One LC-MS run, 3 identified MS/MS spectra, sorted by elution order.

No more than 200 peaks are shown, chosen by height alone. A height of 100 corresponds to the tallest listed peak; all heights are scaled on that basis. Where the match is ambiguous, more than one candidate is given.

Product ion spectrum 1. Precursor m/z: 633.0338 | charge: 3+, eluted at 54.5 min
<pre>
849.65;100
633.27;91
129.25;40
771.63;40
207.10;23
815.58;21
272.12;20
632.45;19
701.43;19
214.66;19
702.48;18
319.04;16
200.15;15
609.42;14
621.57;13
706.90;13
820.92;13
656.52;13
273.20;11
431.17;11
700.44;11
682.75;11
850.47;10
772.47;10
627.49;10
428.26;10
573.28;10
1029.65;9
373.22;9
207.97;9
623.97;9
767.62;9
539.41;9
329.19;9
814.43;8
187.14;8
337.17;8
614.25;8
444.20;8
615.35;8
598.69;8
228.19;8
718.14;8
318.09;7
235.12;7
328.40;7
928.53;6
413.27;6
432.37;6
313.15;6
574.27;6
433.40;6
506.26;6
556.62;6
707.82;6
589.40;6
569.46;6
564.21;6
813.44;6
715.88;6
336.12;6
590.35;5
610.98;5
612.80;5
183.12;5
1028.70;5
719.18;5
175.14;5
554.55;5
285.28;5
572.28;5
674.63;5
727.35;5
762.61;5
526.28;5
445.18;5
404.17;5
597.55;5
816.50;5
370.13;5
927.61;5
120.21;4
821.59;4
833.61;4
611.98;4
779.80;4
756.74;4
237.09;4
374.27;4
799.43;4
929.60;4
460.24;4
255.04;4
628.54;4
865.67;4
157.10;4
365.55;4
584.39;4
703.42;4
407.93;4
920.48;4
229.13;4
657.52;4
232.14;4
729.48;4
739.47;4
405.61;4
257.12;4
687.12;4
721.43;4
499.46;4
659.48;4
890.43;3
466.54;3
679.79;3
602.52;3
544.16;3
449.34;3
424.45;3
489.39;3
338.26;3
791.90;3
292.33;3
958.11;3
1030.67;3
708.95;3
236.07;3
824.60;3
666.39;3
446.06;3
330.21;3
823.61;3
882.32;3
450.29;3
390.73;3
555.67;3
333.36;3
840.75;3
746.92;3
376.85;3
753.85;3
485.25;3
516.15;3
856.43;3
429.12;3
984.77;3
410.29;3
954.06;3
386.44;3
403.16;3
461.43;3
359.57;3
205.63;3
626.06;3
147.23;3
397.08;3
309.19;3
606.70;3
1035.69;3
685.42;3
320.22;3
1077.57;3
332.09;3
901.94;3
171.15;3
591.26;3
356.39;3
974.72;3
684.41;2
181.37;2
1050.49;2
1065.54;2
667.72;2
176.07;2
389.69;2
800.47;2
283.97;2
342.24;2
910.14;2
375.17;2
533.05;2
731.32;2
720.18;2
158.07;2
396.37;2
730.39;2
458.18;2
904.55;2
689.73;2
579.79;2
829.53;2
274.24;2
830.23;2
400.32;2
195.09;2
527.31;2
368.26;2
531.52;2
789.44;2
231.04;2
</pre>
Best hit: AKGVETSGITAIILDRPR
Estimated probability: 0.99
Other contenders: none in contention
Annotation: y(1) = 175.14; y(2) = 272.12; y(3) = 428.26; y(3)++ = 214.66; y(13)++ = 706.90; y(14)++ = 771.63; y(15)++ = 820.92; y(16)++ = 849.65; y(17)+++ = 609.42; b(2) = 200.15; b(3)++ = 129.25; b(5) = 485.25; b(7)++ = 337.17; b(13)++ = 621.57; y(5) or y(12)++ = 656.52; y(3) isotope = 429.12

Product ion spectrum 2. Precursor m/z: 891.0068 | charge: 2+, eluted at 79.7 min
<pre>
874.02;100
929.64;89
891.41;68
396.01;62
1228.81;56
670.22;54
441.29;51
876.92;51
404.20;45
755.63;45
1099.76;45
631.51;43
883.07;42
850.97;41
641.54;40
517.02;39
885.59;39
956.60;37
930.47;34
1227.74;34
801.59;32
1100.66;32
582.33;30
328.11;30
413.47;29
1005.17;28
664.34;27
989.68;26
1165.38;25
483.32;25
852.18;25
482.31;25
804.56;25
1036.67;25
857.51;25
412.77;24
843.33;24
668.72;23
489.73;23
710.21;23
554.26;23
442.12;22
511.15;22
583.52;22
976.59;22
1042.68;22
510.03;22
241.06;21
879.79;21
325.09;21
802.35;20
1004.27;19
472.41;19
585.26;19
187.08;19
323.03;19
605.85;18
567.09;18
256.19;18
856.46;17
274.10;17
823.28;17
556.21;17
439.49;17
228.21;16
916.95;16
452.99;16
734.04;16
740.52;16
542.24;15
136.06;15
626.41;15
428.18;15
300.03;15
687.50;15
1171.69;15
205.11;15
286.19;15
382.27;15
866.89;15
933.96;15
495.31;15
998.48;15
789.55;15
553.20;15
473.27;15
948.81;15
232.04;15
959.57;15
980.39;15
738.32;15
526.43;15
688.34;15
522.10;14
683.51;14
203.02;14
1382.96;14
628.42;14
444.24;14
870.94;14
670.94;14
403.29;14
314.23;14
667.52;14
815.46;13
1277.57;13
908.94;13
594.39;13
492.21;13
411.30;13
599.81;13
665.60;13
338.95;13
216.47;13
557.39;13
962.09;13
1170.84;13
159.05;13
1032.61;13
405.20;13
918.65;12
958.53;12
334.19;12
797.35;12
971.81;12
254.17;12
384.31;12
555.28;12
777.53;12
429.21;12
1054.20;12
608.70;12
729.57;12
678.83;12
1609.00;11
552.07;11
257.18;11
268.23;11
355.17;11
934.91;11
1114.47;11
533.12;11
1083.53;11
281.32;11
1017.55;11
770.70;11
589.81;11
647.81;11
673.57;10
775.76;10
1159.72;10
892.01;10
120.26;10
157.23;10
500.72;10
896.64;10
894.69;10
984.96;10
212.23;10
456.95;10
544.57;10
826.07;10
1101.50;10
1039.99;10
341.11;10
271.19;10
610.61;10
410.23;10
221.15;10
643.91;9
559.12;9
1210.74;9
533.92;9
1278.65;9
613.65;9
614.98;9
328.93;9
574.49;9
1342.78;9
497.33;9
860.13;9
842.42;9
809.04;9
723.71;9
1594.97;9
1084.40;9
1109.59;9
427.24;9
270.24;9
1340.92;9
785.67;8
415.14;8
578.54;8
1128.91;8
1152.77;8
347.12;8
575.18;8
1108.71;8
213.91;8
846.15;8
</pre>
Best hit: ALGGAALGAGLGAAVGGLATGR
Estimated probability: 0.90
Other contenders: none in contention
Annotation: y(2) = 232.04; y(4) = 404.20; y(6) = 574.49; y(7) = 631.51; y(9) = 801.59; y(11) = 929.64; y(12) = 1042.68; y(13) = 1099.76; y(14) = 1170.84; y(15) = 1227.74; y(16) = 1340.92; b(6) = 441.29; b(4)-H2O = 281.32; a(7) = 526.43; a(2) or y(1)-H2O = 157.23; y(4) isotope = 405.20; y(11) isotope = 930.47; y(13) isotope = 1100.66

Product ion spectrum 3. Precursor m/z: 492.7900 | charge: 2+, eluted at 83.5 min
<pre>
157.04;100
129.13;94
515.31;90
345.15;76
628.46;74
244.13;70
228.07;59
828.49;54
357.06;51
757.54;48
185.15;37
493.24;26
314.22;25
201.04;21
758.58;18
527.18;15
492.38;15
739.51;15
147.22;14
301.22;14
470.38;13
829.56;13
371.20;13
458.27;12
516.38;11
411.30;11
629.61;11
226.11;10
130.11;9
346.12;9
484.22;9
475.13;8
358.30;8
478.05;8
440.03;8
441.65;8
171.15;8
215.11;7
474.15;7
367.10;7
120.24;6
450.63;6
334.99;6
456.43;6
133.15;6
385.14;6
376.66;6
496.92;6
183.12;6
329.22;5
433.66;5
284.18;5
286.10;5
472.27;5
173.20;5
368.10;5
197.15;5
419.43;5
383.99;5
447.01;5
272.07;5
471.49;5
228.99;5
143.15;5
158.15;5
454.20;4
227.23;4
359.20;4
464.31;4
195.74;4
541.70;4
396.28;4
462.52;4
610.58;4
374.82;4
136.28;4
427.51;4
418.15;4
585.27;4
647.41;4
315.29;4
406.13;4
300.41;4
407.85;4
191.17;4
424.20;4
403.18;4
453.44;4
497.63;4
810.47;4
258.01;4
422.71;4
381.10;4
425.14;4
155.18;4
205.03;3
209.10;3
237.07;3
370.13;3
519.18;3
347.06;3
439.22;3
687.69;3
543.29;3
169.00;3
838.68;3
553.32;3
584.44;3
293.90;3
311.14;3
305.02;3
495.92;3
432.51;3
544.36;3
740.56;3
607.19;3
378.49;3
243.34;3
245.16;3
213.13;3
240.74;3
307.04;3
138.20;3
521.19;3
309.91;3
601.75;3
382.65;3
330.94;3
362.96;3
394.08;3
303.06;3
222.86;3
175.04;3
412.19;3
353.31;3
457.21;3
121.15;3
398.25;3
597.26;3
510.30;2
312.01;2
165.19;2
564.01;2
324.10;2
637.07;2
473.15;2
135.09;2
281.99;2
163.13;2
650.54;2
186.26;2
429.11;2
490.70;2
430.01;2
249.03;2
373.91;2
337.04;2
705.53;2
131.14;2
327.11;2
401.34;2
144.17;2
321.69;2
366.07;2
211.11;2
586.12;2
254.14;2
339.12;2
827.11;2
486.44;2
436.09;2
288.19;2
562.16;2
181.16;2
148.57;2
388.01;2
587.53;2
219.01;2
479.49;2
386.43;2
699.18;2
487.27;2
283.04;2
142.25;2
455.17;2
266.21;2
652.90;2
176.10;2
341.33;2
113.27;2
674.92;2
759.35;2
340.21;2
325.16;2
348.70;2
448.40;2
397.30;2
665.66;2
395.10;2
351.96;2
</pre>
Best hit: EAPSAAIVVK
Estimated probability: 0.90
Other contenders: none in contention
Annotation: y(1) = 147.22; y(3) = 345.15; y(4) = 458.27; b(2) = 201.04; b(4) = 385.14; b(6) = 527.18; y(1)-H2O = 129.13; y(2)-H2O = 228.07; b(4)-H2O = 367.10

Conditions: The analysed material came from Methylorubrum extorquens PA1. Conditions of this sample: strain: PA1; material: bacterial cells; setting: in planta (Arabidopsis thaliana phyllosphere). Cleavage enzyme: trypsin. Run on Orbitrap Fusion, fragmented with HCD. Fragment tolerance: 0.5 m/z.